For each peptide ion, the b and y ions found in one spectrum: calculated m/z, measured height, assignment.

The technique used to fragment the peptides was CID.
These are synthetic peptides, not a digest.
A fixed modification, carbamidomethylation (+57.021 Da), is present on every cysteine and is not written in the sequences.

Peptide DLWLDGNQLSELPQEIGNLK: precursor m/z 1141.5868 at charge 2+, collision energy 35
898.499 [100] [y_8] 1384.674 [46] [b_12]
1011.583 [35] [y_9] 1227.658 [27] [y_11]
1851.912 [17] [b_16] 1055.516 [13] [b_9]
1027.531 [10] [y_18++] 1340.742 [10] [y_12]
431.261 [10] [y_4] 1271.590 [10] [b_11]
1754.892 [7] [y_16] 1639.865 [7] [y_15]
942.432 [5] [b_8] 1468.801 [5] [y_13]
934.492 [5] [y_17++] 673.388 [5] [y_6]
544.345 [4] [y_5] 1738.828 [3] [b_15]
1582.844 [3] [y_14] 528.282 [2] [b_4]
1609.786 [2] [b_14] 415.198 [2] [b_3]
643.309 [1] [b_5] 1481.727 [1] [b_13]
801.446 [1] [y_7] 1084.073 [1] [y_19++]
814.373 [1] [b_7] 1908.934 [1] [b_17]
700.330 [1] [b_6] 1867.976 [1] [y_17]
374.240 [1] [y_3] 820.436 [1] [y_15++]
877.950 [1] [y_16++] 614.333 [1] [y_11++]
791.925 [1] [y_14++]

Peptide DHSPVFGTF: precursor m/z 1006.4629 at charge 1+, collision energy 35
667.345 [100] [y_6] 841.384 [48] [b_8]
754.377 [44] [y_7] 683.315 [25] [b_6]
536.246 [20] [b_5] 891.436 [17] [y_8]
740.336 [16] [b_7] 471.224 [9] [y_4]
340.125 [6] [b_3] 437.178 [2] [b_4]
570.292 [1] [y_5] 324.155 [1] [y_3]

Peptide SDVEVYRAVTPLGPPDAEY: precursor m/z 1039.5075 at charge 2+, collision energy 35
1120.563 [100] [b_10] 958.452 [97] [y_9]
1019.516 [44] [b_9] 1059.499 [42] [y_10]
691.293 [17] [y_6] 1330.700 [17] [b_12]
748.315 [14] [y_7] 1387.722 [13] [b_13]
849.410 [6] [b_7] 948.971 [6] [b_18++]
1229.605 [4] [y_12] 920.447 [4] [b_8]
1385.706 [3] [y_13] 1158.568 [2] [y_11]
884.449 [2] [b_17++] 1548.769 [2] [y_14]
861.399 [2] [y_8] 693.309 [1] [b_6]
693.357 [1] [y_13++] 594.241 [1] [y_5]
510.261 [1] [b_9++] 530.246 [1] [b_5]
694.364 [1] [b_13++] 824.422 [1] [y_15++]
1484.774 [1] [b_14] 1696.854 [1] [b_16]
848.931 [1] [b_16++] 1647.838 [1] [y_15]
431.177 [1] [b_4] 742.891 [1] [b_14++]
1217.616 [1] [b_11] 888.944 [1] [y_16++]
382.161 [1] [y_3] 1767.891 [1] [b_17]
938.478 [1] [y_17++] 774.888 [1] [y_14++]
995.991 [1] [y_18++] 791.417 [1] [b_15++]
497.188 [1] [y_4] 1776.880 [1] [y_16]
609.312 [1] [b_11++] 311.124 [1] [y_2]

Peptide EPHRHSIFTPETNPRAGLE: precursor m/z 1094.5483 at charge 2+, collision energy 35
1030.027 [100] [y_18++] 981.501 [21] [y_17++]
912.971 [12] [y_16++] 857.438 [10] [b_7]
857.448 [10] [y_8] 1331.649 [6] [b_11]
1331.659 [6] [y_12] 1668.834 [4] [y_15]
642.357 [4] [y_6] 964.480 [2] [b_17++]
1184.591 [2] [y_11] 900.450 [2] [b_15++]
1531.775 [2] [y_14] 986.490 [2] [y_9]
1004.506 [1] [b_8] 1546.740 [1] [b_13]
1444.743 [1] [y_13] 1202.607 [1] [b_10]
756.400 [1] [y_7] 1083.543 [1] [y_10]
822.400 [1] [b_14++] 935.969 [1] [b_16++]
520.263 [1] [b_4] 834.921 [1] [y_15++]
657.322 [1] [b_5] 1105.554 [1] [b_9]
766.391 [1] [y_14++] 1432.697 [1] [b_12]
744.354 [1] [b_6] 545.304 [1] [y_5]
1643.792 [1] [b_14] 773.873 [1] [b_13++]
364.162 [1] [b_3] 666.328 [1] [b_11++]
666.333 [1] [y_12++] 1824.935 [1] [y_16]
542.275 [1] [y_10++] 553.281 [1] [b_9++]
1927.952 [1] [b_17] 601.807 [1] [b_10++]
1799.894 [1] [b_15]

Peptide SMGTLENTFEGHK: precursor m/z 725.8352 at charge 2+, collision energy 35
718.352 [100] [y_6] 617.304 [15] [y_5]
961.437 [11] [y_8] 619.276 [9] [b_6]
834.366 [9] [b_8] 832.395 [7] [y_7]
1074.521 [7] [y_9] 588.288 [5] [y_10++]
490.233 [5] [b_5] 537.764 [4] [y_9++]
470.236 [4] [y_4] 341.193 [3] [y_3]
682.319 [3] [y_12++] 377.149 [3] [b_4]
276.101 [2] [b_3] 1232.591 [1] [y_11]
284.172 [1] [y_2] 219.080 [1] [b_2]
481.222 [1] [y_8++] 1175.569 [1] [y_10]
1110.477 [1] [b_10] 981.435 [1] [b_9]
733.319 [1] [b_7] 1167.499 [1] [b_11]
1304.558 [1] [b_12]

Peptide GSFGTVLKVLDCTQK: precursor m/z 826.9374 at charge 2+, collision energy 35
1117.625 [100] [b_11] 536.250 [84] [y_4]
863.429 [35] [y_7] 1104.608 [31] [y_9]
991.524 [29] [y_8] 764.361 [23] [y_6]
651.277 [18] [y_5] 889.514 [18] [b_9]
1002.598 [18] [b_10] 798.427 [14] [y_14++]
1203.677 [10] [y_10] 754.911 [8] [y_13++]
1506.762 [5] [b_14] 662.351 [5] [b_7]
681.376 [4] [y_12++] 1378.703 [4] [b_13]
432.218 [3] [y_7++] 790.446 [3] [b_8]
1361.746 [3] [y_12] 376.219 [3] [y_3]
1277.656 [3] [b_12] 1304.724 [3] [y_11]
652.866 [2] [y_11++] 549.267 [2] [b_6]
602.342 [2] [y_10++] 496.266 [2] [y_8++]
450.198 [1] [b_5] 275.171 [1] [y_2]
552.808 [1] [y_9++] 559.316 [1] [b_11++]
1508.814 [1] [y_13] 445.261 [1] [b_9++]
349.151 [1] [b_4] 292.129 [1] [b_3]

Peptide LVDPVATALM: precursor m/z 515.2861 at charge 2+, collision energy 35
506.264 [100] [y_5] 880.514 [42] [b_9]
916.481 [27] [y_9] 767.430 [19] [b_8]
524.308 [10] [b_5] 263.142 [7] [y_2]
435.227 [6] [y_4] 150.058 [6] [y_1]
425.239 [2] [b_4] 213.160 [2] [b_2]
328.187 [2] [b_3] 696.393 [1] [b_7]
334.180 [1] [y_3] 595.345 [1] [b_6]
817.412 [1] [y_8]

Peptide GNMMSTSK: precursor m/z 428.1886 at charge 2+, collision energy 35
399.678 [100] [y_7++] 622.232 [6] [b_6]
147.113 [5] [y_1] 798.348 [2] [y_7]
709.264 [2] [b_7] 303.112 [1] [b_3]
342.656 [1] [y_6++] 335.193 [1] [y_3]
521.185 [1] [b_5] 422.225 [1] [y_4]
277.136 [1] [y_5++] 553.265 [1] [y_5]
211.616 [1] [y_4++] 234.145 [1] [y_2]
172.072 [1] [b_2] 434.153 [1] [b_4]
684.305 [1] [y_6]

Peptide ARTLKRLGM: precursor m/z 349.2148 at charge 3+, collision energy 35
448.793 [100] [b_8++] 476.265 [27] [y_4]
363.740 [24] [b_6++] 329.193 [21] [b_3]
442.277 [18] [b_4] 604.360 [14] [y_5]
150.058 [14] [y_1] 302.684 [8] [y_5++]
409.749 [7] [y_7++] 228.146 [7] [b_2]
420.282 [6] [b_7++] 207.080 [6] [y_2]
320.164 [6] [y_3] 487.800 [4] [y_8++]
359.226 [3] [y_6++] 570.372 [3] [b_5]
717.444 [1] [y_6] 238.636 [1] [y_4++]
221.642 [1] [b_4++] 726.473 [1] [b_6]
818.492 [1] [y_7]

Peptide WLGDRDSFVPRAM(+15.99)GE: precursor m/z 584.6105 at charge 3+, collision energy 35
676.308 [100] [y_6] 726.830 [77] [y_13++]
538.762 [35] [b_9++] 338.658 [22] [y_6++]
783.372 [17] [y_14++] 774.375 [12] [b_13++]
300.171 [10] [b_2] 977.448 [9] [b_8]
489.227 [8] [b_8++] 802.886 [8] [b_14++]
775.377 [8] [y_7] 1076.516 [6] [b_9]
388.192 [5] [y_7++] 472.219 [5] [b_4]
640.806 [2] [y_11++] 830.379 [2] [b_7]
665.339 [2] [b_11++] 461.726 [2] [y_8++]
698.320 [2] [y_12++] 562.756 [1] [y_10++]
205.082 [1] [y_2] 743.347 [1] [b_6]
700.857 [1] [b_12++] 922.445 [1] [y_8]
423.154 [1] [y_4] 415.693 [1] [b_7++]
628.320 [1] [b_5] 1009.477 [1] [y_9]
579.255 [1] [y_5] 505.242 [1] [y_9++]
357.192 [1] [b_3] 372.177 [1] [b_6++]
352.117 [1] [y_3] 1124.504 [1] [y_10]
290.131 [1] [y_5++] 587.288 [1] [b_10++]
1173.569 [1] [b_10]

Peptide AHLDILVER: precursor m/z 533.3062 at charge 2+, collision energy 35
857.509 [100] [y_7] 516.314 [100] [y_4]
744.425 [52] [y_6] 209.103 [49] [b_2]
322.187 [29] [b_3] 497.788 [29] [y_8++]
629.398 [14] [y_5] 304.162 [11] [y_2]
437.214 [11] [b_4] 403.230 [10] [y_3]
550.298 [9] [b_5] 663.382 [8] [b_6]
891.493 [6] [b_8] 762.451 [5] [b_7]
175.119 [4] [y_1] 429.258 [1] [y_7++]
315.203 [1] [y_5++] 332.195 [1] [b_6++]
446.250 [1] [b_8++] 381.729 [1] [b_7++]
994.568 [1] [y_8]

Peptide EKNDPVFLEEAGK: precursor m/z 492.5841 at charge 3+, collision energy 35
397.208 [100] [y_7++] 793.409 [60] [y_7]
646.341 [39] [y_6] 533.257 [34] [y_5]
472.248 [34] [b_8++] 609.804 [31] [y_11++]
665.320 [30] [b_12++] 342.172 [30] [b_6++]
683.336 [25] [b_6] 415.706 [24] [b_7++]
487.215 [19] [b_4] 323.674 [16] [y_6++]
404.214 [9] [y_4] 636.809 [7] [b_11++]
584.267 [4] [b_5] 536.769 [4] [b_9++]
601.290 [4] [b_10++] 204.134 [3] [y_2]
830.404 [3] [b_7] 275.171 [3] [y_3]
446.742 [2] [y_8++] 258.145 [2] [b_2]
673.851 [2] [y_12++] 244.111 [1] [b_4++]
372.188 [1] [b_3] 267.132 [1] [y_5++]
292.637 [1] [b_5++] 147.113 [1] [y_1]
943.488 [1] [b_8] 892.477 [1] [y_8]
989.530 [1] [y_9] 495.269 [1] [y_9++]
1072.531 [1] [b_9] 1104.557 [1] [y_10]

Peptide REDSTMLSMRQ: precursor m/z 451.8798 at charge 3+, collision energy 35
434.218 [100] [y_3] 521.250 [81] [y_4]
201.093 [79] [b_3++] 417.195 [79] [b_7++]
604.282 [64] [b_10++] 477.231 [54] [y_8++]
720.298 [48] [b_6] 317.671 [34] [y_5++]
599.266 [30] [y_10++] 589.258 [24] [b_5]
634.334 [20] [y_5] 147.076 [17] [y_1]
460.711 [12] [b_8++] 303.178 [11] [y_2]
261.129 [10] [y_4++] 534.744 [10] [y_9++]
383.191 [10] [y_6++] 360.653 [9] [b_6++]
401.178 [8] [b_3] 833.382 [6] [b_7]
488.210 [3] [b_4] 526.231 [3] [b_9++]
286.151 [3] [b_2] 295.132 [2] [b_5++]
765.375 [2] [y_6] 920.414 [1] [b_8]
152.092 [1] [y_2++]